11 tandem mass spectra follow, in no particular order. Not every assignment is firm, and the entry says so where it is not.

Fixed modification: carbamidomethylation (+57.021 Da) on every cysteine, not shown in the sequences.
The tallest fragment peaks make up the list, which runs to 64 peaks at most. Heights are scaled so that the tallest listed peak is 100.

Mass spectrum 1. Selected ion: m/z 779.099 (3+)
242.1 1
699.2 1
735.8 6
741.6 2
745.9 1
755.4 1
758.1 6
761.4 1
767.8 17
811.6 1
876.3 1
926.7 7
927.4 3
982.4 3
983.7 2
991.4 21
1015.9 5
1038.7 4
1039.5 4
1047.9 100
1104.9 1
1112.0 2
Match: LQLETEIEALKEE(me)LLFM(ox)KK
Confidence in the match: 0.10
Runners-up: LQLETEIEALKE(me)ELLFM(ox)KK (0.10); LQLETEIE(me)ALKEELLFM(ox)KK (0.10); other (0.70)
What each peak is for the first candidate:
242.1 1 b2
699.2 1 none
735.8 6 none
741.6 2 y18 3+
745.9 1 none
755.4 1 none
758.1 6 none
761.4 1 none
767.8 17 none
811.6 1 none
876.3 1 none
926.7 7 y15 2+
927.4 3 none
982.4 3 none
983.7 2 none
991.4 21 y16 2+
1015.9 5 none
1038.7 4 y17-H2O 2+
1039.5 4 none
1047.9 100 y17 2+
1104.9 1 none
1112.0 2 none

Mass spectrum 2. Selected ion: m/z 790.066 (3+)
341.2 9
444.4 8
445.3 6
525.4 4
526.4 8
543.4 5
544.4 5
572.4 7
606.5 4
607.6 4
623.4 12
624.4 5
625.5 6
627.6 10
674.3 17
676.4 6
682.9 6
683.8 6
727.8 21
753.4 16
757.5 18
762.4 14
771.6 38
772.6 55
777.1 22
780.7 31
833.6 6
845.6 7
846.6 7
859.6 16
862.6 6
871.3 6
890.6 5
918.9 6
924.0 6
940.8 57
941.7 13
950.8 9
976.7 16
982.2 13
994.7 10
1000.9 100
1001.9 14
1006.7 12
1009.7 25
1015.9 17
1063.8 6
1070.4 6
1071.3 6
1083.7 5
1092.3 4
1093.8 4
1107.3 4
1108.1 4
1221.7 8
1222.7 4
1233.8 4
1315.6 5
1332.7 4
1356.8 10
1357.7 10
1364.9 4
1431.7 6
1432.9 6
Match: not identified

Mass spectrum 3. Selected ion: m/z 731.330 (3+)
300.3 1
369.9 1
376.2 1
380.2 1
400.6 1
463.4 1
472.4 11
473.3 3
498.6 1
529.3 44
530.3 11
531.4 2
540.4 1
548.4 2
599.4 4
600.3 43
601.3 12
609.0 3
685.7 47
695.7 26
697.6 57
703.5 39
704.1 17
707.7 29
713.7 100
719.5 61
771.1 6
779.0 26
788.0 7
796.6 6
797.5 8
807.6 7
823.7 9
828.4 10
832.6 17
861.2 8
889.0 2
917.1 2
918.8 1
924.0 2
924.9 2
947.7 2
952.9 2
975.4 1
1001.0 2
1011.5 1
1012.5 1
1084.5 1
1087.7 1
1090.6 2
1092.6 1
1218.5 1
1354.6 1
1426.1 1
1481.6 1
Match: EHINLGCDM(diox)DFDIAGPSIR
Confidence in the match: 0.80
Runners-up: other (0.20)
What each peak is:
300.3 1 none
369.9 1 none
376.2 1 none
380.2 1 b3
400.6 1 none
463.4 1 none
472.4 11 y4
473.3 3 y4 13C
498.6 1 none
529.3 44 y5
530.3 11 y5 13C
531.4 2 none
540.4 1 none
548.4 2 none
599.4 4 none
600.3 43 y6
601.3 12 y6 13C
609.0 3 b10 2+
685.7 47 none
695.7 26 none
697.6 57 none
703.5 39 none
704.1 17 none
707.7 29 none
713.7 100 none
719.5 61 none
771.1 6 none
779.0 26 none
788.0 7 b13-H2O 2+
796.6 6 none
797.5 8 none
807.6 7 none
823.7 9 b14-H2O 2+ or b14-NH3 2+
828.4 10 y8
832.6 17 b14 2+
861.2 8 b15 2+
889.0 2 none
917.1 2 none
918.8 1 none
924.0 2 none
924.9 2 none
947.7 2 none
952.9 2 none
975.4 1 none
1001.0 2 none
1011.5 1 none
1012.5 1 none
1084.5 1 none
1087.7 1 none
1090.6 2 y10
1092.6 1 none
1218.5 1 none
1354.6 1 none
1426.1 1 none
1481.6 1 none

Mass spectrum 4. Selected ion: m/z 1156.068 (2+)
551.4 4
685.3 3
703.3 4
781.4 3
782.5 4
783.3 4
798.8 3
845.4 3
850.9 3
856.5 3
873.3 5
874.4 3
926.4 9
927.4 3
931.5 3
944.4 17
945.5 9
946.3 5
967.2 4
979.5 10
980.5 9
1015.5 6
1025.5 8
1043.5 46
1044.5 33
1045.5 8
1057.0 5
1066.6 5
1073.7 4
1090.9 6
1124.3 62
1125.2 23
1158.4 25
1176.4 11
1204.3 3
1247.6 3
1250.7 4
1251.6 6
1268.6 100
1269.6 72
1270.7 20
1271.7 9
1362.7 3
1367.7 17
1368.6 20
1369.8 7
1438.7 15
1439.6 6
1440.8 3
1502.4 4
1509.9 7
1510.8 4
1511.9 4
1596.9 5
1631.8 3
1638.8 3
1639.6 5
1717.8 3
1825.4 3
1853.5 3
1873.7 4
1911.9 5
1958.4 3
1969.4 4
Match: VPM(ox)GSGQEAAVPVTW(kyn)TEIFSGK
Confidence in the match: 0.30
Runners-up: other (0.70)
What each peak is:
551.4 4 y5
685.3 3 none
703.3 4 none
781.4 3 y7
782.5 4 none
783.3 4 none
798.8 3 none
845.4 3 a9
850.9 3 none
856.5 3 none
873.3 5 b9
874.4 3 b9 13C
926.4 9 b10-H2O
927.4 3 none
931.5 3 none
944.4 17 b10
945.5 9 b10 13C
946.3 5 none
967.2 4 none
979.5 10 none
980.5 9 none
1015.5 6 a11
1025.5 8 b11-H2O
1043.5 46 b11
1044.5 33 b11 13C
1045.5 8 none
1057.0 5 none
1066.6 5 none
1073.7 4 none
1090.9 6 none
1124.3 62 none
1125.2 23 none
1158.4 25 none
1176.4 11 none
1204.3 3 none
1247.6 3 none
1250.7 4 y11-H2O
1251.6 6 y11-NH3
1268.6 100 y11
1269.6 72 y11 13C
1270.7 20 none
1271.7 9 none
1362.7 3 none
1367.7 17 y12
1368.6 20 none
1369.8 7 none
1438.7 15 y13
1439.6 6 y13 13C
1440.8 3 none
1502.4 4 none
1509.9 7 y14
1510.8 4 y14 13C
1511.9 4 none
1596.9 5 none
1631.8 3 b16
1638.8 3 y15
1639.6 5 none
1717.8 3 none
1825.4 3 none
1853.5 3 none
1873.7 4 b18
1911.9 5 none
1958.4 3 none
1969.4 4 none

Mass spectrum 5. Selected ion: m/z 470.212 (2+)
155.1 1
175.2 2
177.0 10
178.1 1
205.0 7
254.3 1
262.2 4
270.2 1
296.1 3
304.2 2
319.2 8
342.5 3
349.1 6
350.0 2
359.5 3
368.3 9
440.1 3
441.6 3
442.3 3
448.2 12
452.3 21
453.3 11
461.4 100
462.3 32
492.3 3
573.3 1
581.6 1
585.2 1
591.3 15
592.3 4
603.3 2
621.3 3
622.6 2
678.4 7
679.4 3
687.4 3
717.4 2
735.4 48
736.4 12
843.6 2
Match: GFGSE(me)EGSR
Confidence in the match: 0.75
Runners-up: GFGSEE(me)GSR (0.15)
Species: Homo sapiens
What each peak is for the first candidate:
155.1 1 none
175.2 2 y1
177.0 10 a2
178.1 1 none
205.0 7 none
254.3 1 none
262.2 4 none
270.2 1 none
296.1 3 y5 2+
304.2 2 none
319.2 8 y3
342.5 3 none
349.1 6 b4
350.0 2 none
359.5 3 none
368.3 9 y7 2+
440.1 3 none
441.6 3 y8 2+
442.3 3 none
448.2 12 y4
452.3 21 none
453.3 11 none
461.4 100 parent-H2O 2+
462.3 32 none
492.3 3 b5
573.3 1 y5-H2O
581.6 1 none
585.2 1 none
591.3 15 y5
592.3 4 y5 13C
603.3 2 b6-H2O
621.3 3 b6
622.6 2 none
678.4 7 none
679.4 3 none
687.4 3 none
717.4 2 none
735.4 48 y7
736.4 12 y7 13C
843.6 2 none

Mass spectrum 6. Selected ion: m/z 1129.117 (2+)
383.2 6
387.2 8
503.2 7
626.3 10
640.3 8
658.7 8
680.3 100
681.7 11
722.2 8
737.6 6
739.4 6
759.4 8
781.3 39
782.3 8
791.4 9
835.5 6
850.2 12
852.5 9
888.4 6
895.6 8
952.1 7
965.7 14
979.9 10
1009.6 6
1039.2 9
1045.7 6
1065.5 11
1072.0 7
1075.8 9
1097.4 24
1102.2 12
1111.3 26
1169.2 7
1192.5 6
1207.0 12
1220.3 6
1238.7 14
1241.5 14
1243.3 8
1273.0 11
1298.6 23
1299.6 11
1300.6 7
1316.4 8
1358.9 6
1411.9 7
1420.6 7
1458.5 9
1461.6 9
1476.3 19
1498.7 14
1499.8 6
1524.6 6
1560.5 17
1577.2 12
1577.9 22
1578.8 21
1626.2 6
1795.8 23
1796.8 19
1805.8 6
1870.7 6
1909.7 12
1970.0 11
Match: M(ox)SVQPTVSLGGFE(me)ITPPVVLR
Confidence in the match: 0.85
Runners-up: other (0.15)
PTMs: oxidation on M1 and methylation on E13; Matched intensity: 49%; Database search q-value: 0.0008; Species: Homo sapiens
What each peak is:
383.2 6 none
387.2 8 y3
503.2 7 none
626.3 10 none
640.3 8 none
658.7 8 none
680.3 100 y6
681.7 11 none
722.2 8 none
737.6 6 none
739.4 6 none
759.4 8 b7
781.3 39 y7
782.3 8 y7 13C
791.4 9 none
835.5 6 none
850.2 12 y16 2+
852.5 9 none
888.4 6 none
895.6 8 none
952.1 7 none
965.7 14 none
979.9 10 none
1009.6 6 none
1039.2 9 none
1045.7 6 none
1065.5 11 none
1072.0 7 none
1075.8 9 none
1097.4 24 none
1102.2 12 none
1111.3 26 none
1169.2 7 none
1192.5 6 a12
1207.0 12 none
1220.3 6 b12
1238.7 14 none
1241.5 14 y11
1243.3 8 none
1273.0 11 none
1298.6 23 y12
1299.6 11 y12 13C
1300.6 7 none
1316.4 8 none
1358.9 6 none
1411.9 7 y13
1420.6 7 none
1458.5 9 b14-H2O
1461.6 9 none
1476.3 19 none
1498.7 14 y14
1499.8 6 y14 13C
1524.6 6 none
1560.5 17 b15-NH3
1577.2 12 none
1577.9 22 b15
1578.8 21 b15 13C
1626.2 6 none
1795.8 23 y17
1796.8 19 y17 13C
1805.8 6 none
1870.7 6 b18
1909.7 12 none
1970.0 11 b19

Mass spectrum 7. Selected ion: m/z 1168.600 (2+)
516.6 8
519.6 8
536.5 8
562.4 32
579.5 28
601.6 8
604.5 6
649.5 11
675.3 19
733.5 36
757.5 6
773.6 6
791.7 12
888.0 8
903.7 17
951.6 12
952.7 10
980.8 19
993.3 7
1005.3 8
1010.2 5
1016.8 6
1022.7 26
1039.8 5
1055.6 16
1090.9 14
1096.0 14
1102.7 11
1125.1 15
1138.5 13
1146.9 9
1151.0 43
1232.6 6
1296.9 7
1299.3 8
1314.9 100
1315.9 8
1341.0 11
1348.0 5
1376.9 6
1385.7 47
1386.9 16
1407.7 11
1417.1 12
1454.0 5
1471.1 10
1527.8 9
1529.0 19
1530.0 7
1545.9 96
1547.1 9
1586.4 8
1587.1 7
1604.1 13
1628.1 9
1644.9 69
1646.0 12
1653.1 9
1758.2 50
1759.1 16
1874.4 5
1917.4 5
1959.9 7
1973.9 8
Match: (+26)-QGNGPVLVCAPSNIAVDQLTEK
Confidence in the match: 0.30
Runners-up: other (0.70)
What each peak is:
516.6 8 none
519.6 8 none
536.5 8 none
562.4 32 b6-NH3
579.5 28 b6
601.6 8 y5-NH3
604.5 6 none
649.5 11 none
675.3 19 none
733.5 36 y6
757.5 6 none
773.6 6 none
791.7 12 b8
888.0 8 none
903.7 17 y8
951.6 12 b9
952.7 10 none
980.8 19 none
993.3 7 none
1005.3 8 none
1010.2 5 none
1016.8 6 y9
1022.7 26 b10
1039.8 5 none
1055.6 16 none
1090.9 14 none
1096.0 14 none
1102.7 11 b11-NH3
1125.1 15 none
1138.5 13 none
1146.9 9 none
1151.0 43 none
1232.6 6 none
1296.9 7 y12-H2O
1299.3 8 none
1314.9 100 y12
1315.9 8 y12 13C
1341.0 11 none
1348.0 5 none
1376.9 6 none
1385.7 47 y13
1386.9 16 y13 13C
1407.7 11 none
1417.1 12 none
1454.0 5 none
1471.1 10 none
1527.8 9 none
1529.0 19 y14-NH3
1530.0 7 y14-NH3 13C
1545.9 96 y14
1547.1 9 none
1586.4 8 none
1587.1 7 b16-NH3
1604.1 13 b16
1628.1 9 none
1644.9 69 y15
1646.0 12 y15 13C
1653.1 9 none
1758.2 50 y16
1759.1 16 y16 13C
1874.4 5 none
1917.4 5 none
1959.9 7 none
1973.9 8 none

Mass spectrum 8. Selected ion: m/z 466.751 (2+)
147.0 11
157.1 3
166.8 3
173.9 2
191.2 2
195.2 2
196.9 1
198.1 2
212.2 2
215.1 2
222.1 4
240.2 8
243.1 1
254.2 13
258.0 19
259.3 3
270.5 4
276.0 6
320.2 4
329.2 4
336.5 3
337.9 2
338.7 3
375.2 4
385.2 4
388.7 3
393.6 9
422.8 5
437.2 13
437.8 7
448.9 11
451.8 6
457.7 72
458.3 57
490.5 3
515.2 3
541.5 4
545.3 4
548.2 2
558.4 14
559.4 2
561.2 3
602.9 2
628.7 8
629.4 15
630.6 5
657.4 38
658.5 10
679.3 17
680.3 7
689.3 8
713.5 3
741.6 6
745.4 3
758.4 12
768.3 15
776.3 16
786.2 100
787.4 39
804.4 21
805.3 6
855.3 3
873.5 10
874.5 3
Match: RPGGW(kyn)VEK
Confidence in the match: 0.80
Runners-up: other (0.20)
What each peak is:
147.0 11 y1
157.1 3 none
166.8 3 none
173.9 2 none
191.2 2 none
195.2 2 none
196.9 1 none
198.1 2 none
212.2 2 none
215.1 2 none
222.1 4 none
240.2 8 none
243.1 1 none
254.2 13 b2
258.0 19 y2-H2O
259.3 3 none
270.5 4 none
276.0 6 y2
320.2 4 none
329.2 4 none
336.5 3 none
337.9 2 none
338.7 3 none
375.2 4 y3
385.2 4 none
388.7 3 y7 2+
393.6 9 b7 2+
422.8 5 none
437.2 13 none
437.8 7 none
448.9 11 none
451.8 6 none
457.7 72 parent-H2O 2+
458.3 57 none
490.5 3 none
515.2 3 none
541.5 4 none
545.3 4 none
548.2 2 y4-NH3
558.4 14 b5
559.4 2 b5 13C
561.2 3 none
602.9 2 none
628.7 8 none
629.4 15 a6
630.6 5 none
657.4 38 b6
658.5 10 b6 13C
679.3 17 y6
680.3 7 y6 13C
689.3 8 none
713.5 3 none
741.6 6 none
745.4 3 none
758.4 12 y7-H2O or a7
768.3 15 b7-H2O
776.3 16 y7
786.2 100 b7
787.4 39 b7 13C
804.4 21 none
805.3 6 none
855.3 3 none
873.5 10 none
874.5 3 none

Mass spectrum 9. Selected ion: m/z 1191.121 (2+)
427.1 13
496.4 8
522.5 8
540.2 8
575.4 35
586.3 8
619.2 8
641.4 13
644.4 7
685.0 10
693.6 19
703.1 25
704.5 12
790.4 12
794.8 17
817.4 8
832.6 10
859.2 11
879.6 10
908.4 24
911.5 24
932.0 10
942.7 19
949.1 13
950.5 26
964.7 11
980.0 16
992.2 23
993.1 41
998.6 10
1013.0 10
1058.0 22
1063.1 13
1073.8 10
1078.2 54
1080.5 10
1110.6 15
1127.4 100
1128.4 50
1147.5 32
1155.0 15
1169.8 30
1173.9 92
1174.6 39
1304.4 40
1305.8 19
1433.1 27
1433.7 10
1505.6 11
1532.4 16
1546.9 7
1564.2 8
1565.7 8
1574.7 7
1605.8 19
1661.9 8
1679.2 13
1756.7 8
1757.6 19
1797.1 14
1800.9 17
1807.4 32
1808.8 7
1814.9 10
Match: (ac)-ILEGLGPQVELPLYNQPSDTR
Confidence in the match: 0.40
Runners-up: other (0.60)
What each peak is:
427.1 13 none
496.4 8 none
522.5 8 none
540.2 8 none
575.4 35 y5
586.3 8 none
619.2 8 none
641.4 13 none
644.4 7 none
685.0 10 none
693.6 19 none
703.1 25 none
704.5 12 b7-H2O
790.4 12 none
794.8 17 none
817.4 8 y7
832.6 10 b8-H2O
859.2 11 none
879.6 10 none
908.4 24 none
911.5 24 none
932.0 10 none
942.7 19 none
949.1 13 none
950.5 26 none
964.7 11 none
980.0 16 none
992.2 23 none
993.1 41 none
998.6 10 none
1013.0 10 none
1058.0 22 none
1063.1 13 none
1073.8 10 none
1078.2 54 none
1080.5 10 none
1110.6 15 none
1127.4 100 none
1128.4 50 none
1147.5 32 none
1155.0 15 none
1169.8 30 none
1173.9 92 none
1174.6 39 none
1304.4 40 none
1305.8 19 none
1433.1 27 none
1433.7 10 none
1505.6 11 none
1532.4 16 none
1546.9 7 b14-H2O
1564.2 8 none
1565.7 8 none
1574.7 7 none
1605.8 19 none
1661.9 8 b15-NH3
1679.2 13 b15
1756.7 8 none
1757.6 19 none
1797.1 14 none
1800.9 17 none
1807.4 32 none
1808.8 7 none
1814.9 10 none

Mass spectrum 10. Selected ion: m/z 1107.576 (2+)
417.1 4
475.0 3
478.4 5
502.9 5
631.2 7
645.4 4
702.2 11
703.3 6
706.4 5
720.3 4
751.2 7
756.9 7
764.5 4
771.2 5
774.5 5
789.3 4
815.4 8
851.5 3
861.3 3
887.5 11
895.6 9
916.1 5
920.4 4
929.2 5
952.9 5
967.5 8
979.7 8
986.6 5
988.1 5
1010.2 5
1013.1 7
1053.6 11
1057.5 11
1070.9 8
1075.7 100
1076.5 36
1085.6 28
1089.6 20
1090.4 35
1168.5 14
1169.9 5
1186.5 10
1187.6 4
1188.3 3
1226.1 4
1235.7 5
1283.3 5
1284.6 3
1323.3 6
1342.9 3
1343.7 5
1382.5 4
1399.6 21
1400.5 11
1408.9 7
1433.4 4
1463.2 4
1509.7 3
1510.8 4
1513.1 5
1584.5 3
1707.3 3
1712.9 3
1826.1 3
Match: (ac)-TDMIQALGGVEGILEHTLFK
Confidence in the match: 0.85
Runners-up: other (0.15)
PTMs: acetylation on the N-terminus; Matched intensity: 23%; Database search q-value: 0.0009; Species: Homo sapiens
What each peak is:
417.1 4 none
475.0 3 none
478.4 5 none
502.9 5 none
631.2 7 b5
645.4 4 y5
702.2 11 b6
703.3 6 b6 13C
706.4 5 none
720.3 4 none
751.2 7 none
756.9 7 y14 2+
764.5 4 none
771.2 5 none
774.5 5 none
789.3 4 none
815.4 8 b7
851.5 3 none
861.3 3 none
887.5 11 y7
895.6 9 b17-H2O 2+
916.1 5 none
920.4 4 none
929.2 5 b9
952.9 5 none
967.5 8 none
979.7 8 none
986.6 5 none
988.1 5 none
1010.2 5 none
1013.1 7 none
1053.6 11 none
1057.5 11 y9
1070.9 8 none
1075.7 100 none
1076.5 36 none
1085.6 28 none
1089.6 20 none
1090.4 35 none
1168.5 14 y10-H2O
1169.9 5 none
1186.5 10 y10 or a12
1187.6 4 none
1188.3 3 none
1226.1 4 none
1235.7 5 none
1283.3 5 none
1284.6 3 none
1323.3 6 none
1342.9 3 none
1343.7 5 none
1382.5 4 none
1399.6 21 y13
1400.5 11 y13 13C
1408.9 7 none
1433.4 4 none
1463.2 4 none
1509.7 3 none
1510.8 4 none
1513.1 5 none
1584.5 3 none
1707.3 3 none
1712.9 3 none
1826.1 3 none

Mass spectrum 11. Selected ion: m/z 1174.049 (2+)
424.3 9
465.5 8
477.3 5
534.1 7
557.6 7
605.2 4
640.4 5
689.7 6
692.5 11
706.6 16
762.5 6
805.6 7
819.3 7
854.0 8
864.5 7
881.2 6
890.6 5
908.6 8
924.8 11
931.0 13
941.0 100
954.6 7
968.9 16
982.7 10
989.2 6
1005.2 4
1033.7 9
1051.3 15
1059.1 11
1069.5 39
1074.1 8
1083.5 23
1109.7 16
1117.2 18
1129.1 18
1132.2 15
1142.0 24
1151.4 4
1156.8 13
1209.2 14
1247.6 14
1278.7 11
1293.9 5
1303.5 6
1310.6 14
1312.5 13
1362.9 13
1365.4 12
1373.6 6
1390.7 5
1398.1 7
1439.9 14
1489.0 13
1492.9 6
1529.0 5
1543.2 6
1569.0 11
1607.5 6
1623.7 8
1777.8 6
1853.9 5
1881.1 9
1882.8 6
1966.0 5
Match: GFFDPNTEENLTYLQLM(ox)E(me)R
Confidence in the match: 0.85
Runners-up: other (0.15)
PTMs: oxidation on M17 and methylation on E18; Matched intensity: 39%; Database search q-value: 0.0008; Species: Homo sapiens
What each peak is:
424.3 9 none
465.5 8 y3
477.3 5 none
534.1 7 none
557.6 7 none
605.2 4 none
640.4 5 none
689.7 6 none
692.5 11 none
706.6 16 y5
762.5 6 b7-NH3
805.6 7 none
819.3 7 y6
854.0 8 none
864.5 7 none
881.2 6 none
890.6 5 b8-H2O
908.6 8 b8
924.8 11 none
931.0 13 none
941.0 100 y15 2+
954.6 7 none
968.9 16 none
982.7 10 y7
989.2 6 none
1005.2 4 none
1033.7 9 none
1051.3 15 none
1059.1 11 none
1069.5 39 none
1074.1 8 none
1083.5 23 y8
1109.7 16 none
1117.2 18 none
1129.1 18 none
1132.2 15 none
1142.0 24 none
1151.4 4 b10
1156.8 13 none
1209.2 14 none
1247.6 14 b11-NH3
1278.7 11 none
1293.9 5 y10-NH3
1303.5 6 none
1310.6 14 y10
1312.5 13 none
1362.9 13 none
1365.4 12 b12
1373.6 6 none
1390.7 5 none
1398.1 7 none
1439.9 14 y11
1489.0 13 none
1492.9 6 none
1529.0 5 b13
1543.2 6 none
1569.0 11 y12
1607.5 6 none
1623.7 8 b14-H2O
1777.8 6 none
1853.9 5 none
1881.1 9 y15
1882.8 6 b16
1966.0 5 none

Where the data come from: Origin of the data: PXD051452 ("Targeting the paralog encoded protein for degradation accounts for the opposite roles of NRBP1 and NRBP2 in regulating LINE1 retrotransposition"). The sample was taken from Homo sapiens. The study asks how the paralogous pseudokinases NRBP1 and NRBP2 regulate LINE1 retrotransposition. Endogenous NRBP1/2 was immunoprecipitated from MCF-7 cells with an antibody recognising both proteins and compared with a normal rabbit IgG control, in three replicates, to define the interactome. The protease used was trypsin. Fragment m/z values are accurate only to about 0.5.